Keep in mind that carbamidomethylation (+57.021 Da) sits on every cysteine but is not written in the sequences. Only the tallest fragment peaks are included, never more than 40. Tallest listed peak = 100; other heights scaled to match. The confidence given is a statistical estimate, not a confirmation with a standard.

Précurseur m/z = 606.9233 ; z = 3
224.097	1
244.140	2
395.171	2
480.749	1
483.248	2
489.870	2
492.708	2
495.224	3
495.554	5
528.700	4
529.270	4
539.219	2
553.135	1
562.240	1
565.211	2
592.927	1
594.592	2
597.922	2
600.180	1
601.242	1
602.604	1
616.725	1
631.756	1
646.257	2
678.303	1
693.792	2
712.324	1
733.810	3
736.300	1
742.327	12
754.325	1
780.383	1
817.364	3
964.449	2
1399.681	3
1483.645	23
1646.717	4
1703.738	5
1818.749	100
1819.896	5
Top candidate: DGYPGSAALADAYPDAAR plus a calcium ion in place of two protons (+37.947 Da), site not determined
Confidence in the match: 0.40
Next best: none
Measured neutral mass: 1817.748 Da
Annotated peaks: p = 1818.75, y15 = 1483.65, y15 2+ = 742.33, y15 3+ 13C = 495.55, y17 = 1703.74, y5 = 529.27, y16 = 1646.72, y15 3+ = 495.22, y15-NH3 2+ = 733.81, y14 2+ = 693.79, p-NH3 3+ = 601.24

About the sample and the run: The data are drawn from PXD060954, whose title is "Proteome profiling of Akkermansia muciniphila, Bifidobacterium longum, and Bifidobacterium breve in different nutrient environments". Source species: Akkermansia muciniphila ATCC BAA-835. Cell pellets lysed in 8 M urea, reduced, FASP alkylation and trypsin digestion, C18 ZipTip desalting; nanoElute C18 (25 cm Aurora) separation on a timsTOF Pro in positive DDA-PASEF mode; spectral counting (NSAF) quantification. Sample details: strain: ATCC BAA-835; treatment: monoculture; medium: BHI base medium; material: cell pellet; time: 24 h. Enzyme: trypsin. Instrument for these spectra: timsTOF Pro.